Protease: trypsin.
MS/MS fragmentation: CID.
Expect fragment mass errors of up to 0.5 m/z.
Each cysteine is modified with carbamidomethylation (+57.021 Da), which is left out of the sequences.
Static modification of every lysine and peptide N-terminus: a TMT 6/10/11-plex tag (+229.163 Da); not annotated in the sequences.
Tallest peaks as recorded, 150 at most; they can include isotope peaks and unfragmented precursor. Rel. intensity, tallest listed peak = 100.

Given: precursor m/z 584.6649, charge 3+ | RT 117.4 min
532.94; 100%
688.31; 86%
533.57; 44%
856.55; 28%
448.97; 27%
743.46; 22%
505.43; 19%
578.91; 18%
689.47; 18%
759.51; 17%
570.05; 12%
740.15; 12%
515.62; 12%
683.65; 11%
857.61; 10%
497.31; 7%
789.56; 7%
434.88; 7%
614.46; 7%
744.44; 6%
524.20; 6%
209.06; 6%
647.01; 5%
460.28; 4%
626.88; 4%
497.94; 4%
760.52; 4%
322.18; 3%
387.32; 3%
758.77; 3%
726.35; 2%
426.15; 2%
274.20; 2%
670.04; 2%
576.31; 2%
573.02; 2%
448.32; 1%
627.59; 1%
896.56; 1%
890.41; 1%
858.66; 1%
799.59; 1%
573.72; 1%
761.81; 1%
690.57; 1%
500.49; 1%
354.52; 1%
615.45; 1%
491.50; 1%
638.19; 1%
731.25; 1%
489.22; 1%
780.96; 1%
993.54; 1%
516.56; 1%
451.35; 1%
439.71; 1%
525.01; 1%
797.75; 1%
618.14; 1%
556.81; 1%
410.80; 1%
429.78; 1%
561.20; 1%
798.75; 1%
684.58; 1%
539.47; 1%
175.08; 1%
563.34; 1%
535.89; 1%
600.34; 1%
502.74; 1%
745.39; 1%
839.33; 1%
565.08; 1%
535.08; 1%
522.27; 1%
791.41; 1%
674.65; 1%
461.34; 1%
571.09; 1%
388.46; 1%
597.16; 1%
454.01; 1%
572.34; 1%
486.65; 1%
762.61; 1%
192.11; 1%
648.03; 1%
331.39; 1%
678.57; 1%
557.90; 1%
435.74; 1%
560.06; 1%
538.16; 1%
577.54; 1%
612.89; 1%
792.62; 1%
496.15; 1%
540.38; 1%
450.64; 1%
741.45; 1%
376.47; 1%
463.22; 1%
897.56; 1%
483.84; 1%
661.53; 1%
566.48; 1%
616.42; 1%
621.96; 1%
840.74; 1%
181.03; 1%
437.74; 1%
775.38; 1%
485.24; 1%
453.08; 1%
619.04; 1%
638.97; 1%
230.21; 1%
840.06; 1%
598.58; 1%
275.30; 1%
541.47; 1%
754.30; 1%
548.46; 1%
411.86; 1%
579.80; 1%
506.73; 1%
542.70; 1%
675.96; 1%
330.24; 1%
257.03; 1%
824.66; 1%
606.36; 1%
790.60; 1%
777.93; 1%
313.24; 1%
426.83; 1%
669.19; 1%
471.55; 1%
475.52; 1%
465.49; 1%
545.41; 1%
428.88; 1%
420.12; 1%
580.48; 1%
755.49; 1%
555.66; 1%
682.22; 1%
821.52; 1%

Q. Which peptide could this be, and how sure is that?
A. TELDAHLENLLVR - firm, 99%

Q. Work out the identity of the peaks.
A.
  387.32 y3
  614.46 y5
  743.46 y6
  856.55 y7
  497.31 y8++
  532.94 y9++
  647.01 y11++
  460.28 b2
  688.31 b4
  759.51 b5
  448.97 b6++
  505.43 b7++
  570.05 b8++
  626.88 b9++
  683.65 b10++
  740.15 b11++
  789.56 b12++
  726.35 y6-NH3
  578.91 precursor-H2O+++
  388.46 y3 isotope
  461.34 b2 isotope
  615.45 y5 isotope
  689.47 b4 isotope
  744.44 y6 isotope
  760.52 b5 isotope
  857.61 y7 isotope

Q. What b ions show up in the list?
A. b2, b4, b5, b6, b7, b8, b9, b10, b11 and b12.

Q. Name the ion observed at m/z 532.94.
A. mz=532.94; ion=y9++; description=the last 9 residues (AHLENLLVR), charge 2+